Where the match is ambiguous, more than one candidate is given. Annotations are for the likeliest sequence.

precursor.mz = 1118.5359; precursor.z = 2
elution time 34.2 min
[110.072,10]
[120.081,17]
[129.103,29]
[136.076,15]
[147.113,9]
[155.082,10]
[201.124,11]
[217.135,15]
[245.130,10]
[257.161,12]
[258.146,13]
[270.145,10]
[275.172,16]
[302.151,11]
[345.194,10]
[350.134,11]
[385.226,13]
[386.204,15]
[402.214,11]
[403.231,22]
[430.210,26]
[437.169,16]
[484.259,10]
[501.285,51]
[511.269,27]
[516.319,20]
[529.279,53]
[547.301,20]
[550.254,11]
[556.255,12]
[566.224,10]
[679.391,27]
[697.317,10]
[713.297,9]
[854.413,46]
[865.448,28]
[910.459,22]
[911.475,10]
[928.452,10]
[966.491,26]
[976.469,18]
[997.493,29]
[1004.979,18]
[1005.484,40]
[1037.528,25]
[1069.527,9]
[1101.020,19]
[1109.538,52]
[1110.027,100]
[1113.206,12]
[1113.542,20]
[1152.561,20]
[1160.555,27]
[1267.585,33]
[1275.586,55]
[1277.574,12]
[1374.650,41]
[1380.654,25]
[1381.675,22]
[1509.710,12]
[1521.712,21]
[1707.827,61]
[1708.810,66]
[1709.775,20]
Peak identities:
* 120.081 = immonium F
* 129.103 = a2
* 136.076 = immonium Y
* 147.113 = y1
* 155.082 = internal-GP
* 217.135 = internal-PF-CO
* 245.130 = internal-PF
* 257.161 = y2-H2O
* 258.146 = y2-NH3
* 275.172 = y2
* 302.151 = internal-GPF
* 350.134 = internal-GEY
* 386.204 = y3-NH3
* 403.231 = y3
* 501.285 = a6
* 511.269 = b6-H2O
* 516.319 = y4
* 529.279 = b6
* 854.413 = y15++
* 865.448 = y7
* 966.491 = y8
* 976.469 = y17++
* 1004.979 = y18++
* 1005.484 = y18++ isotope
* 1037.528 = y9
* 1109.538 = prec-H2O++
* 1110.027 = prec-NH3++
* 1152.561 = y10
* 1267.585 = y11
* 1380.654 = y12
* 1509.710 = y13
* 1707.827 = y15
Rank 1: VGAGPFPTELDDATGEYLQQK
Reliability: 90%
Competing matches: nothing close
Calculated mass: 2235.0695 Da
Mass error: -5.5 ppm
Matched intensity: 58%
Bonds covered: 14 of 20
Source protein: Adenylosuccinate synthetase (purA, Q725K9)
Position in protein: 275-295
Residues the ladder does not order: V1-A3, P5-F6, P7-T8, G15-Y17

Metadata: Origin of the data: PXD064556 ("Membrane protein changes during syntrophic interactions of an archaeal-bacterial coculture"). Species listed for the study: Nitratidesulfovibrio vulgaris str. Hildenborough and Methanococcus maripaludis S2. The sample: material: whole cells; medium: CCMA medium, anaerobic, 37 °C; time: stationary phase. enzyme=trypsin. Setup: Orbitrap Exploris 480, HCD.